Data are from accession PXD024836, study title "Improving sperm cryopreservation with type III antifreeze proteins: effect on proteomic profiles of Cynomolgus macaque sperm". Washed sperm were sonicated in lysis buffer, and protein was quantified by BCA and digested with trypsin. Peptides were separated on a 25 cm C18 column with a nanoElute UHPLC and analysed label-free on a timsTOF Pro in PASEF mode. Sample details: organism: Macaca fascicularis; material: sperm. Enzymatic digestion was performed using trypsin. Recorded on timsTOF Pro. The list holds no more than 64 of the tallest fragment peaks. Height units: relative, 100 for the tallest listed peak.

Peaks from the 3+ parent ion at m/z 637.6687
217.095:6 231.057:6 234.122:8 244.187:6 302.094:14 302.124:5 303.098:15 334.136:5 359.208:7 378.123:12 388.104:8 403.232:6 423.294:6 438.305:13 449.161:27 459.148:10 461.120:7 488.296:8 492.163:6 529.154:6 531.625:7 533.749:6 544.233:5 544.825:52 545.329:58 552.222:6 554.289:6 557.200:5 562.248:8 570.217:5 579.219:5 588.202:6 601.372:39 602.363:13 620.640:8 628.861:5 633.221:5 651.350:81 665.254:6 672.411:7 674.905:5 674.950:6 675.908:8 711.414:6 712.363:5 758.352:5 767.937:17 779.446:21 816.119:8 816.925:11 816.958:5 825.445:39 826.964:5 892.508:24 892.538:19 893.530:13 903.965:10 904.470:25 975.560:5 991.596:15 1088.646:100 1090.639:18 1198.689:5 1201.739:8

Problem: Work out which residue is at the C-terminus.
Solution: Arginine, symbol R.

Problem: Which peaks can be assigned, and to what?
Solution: y9 at 1088.646; y5 at 651.350; y9²⁺ iso1 at 545.329; y9²⁺ at 544.825; y10²⁺ at 601.372; y14²⁺ at 825.445; int FDDA at 449.161; y6 at 779.446; y7 at 892.538; y13²⁺ at 767.937; y8 at 991.596; int DDA at 302.094; int PVLK at 438.305; int FDD at 378.123; y14-NH3²⁺ at 816.925; y10 at 1201.739; a2 at 234.122; int PVLKPH at 672.411; int LPVL at 423.294; int DD at 231.057; y4 at 554.289; b4 at 492.163; int DAF at 334.136; y11²⁺ at 674.905

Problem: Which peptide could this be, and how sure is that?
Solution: NFDDAFLPVLKPHLER (0.99)

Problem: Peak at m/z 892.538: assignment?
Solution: The peak at m/z 892.538 belongs to y7, i.e. the last 7 residues (LKPHLER), charge 1+.

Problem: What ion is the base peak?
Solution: The identity of the m/z 1088.646 peak is y9: the last 9 residues (PVLKPHLER), charge 1+.

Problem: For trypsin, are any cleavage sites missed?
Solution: Missed sites: 0.

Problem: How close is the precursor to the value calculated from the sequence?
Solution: Calculated m/z: 637.6756; error: -10.9 ppm.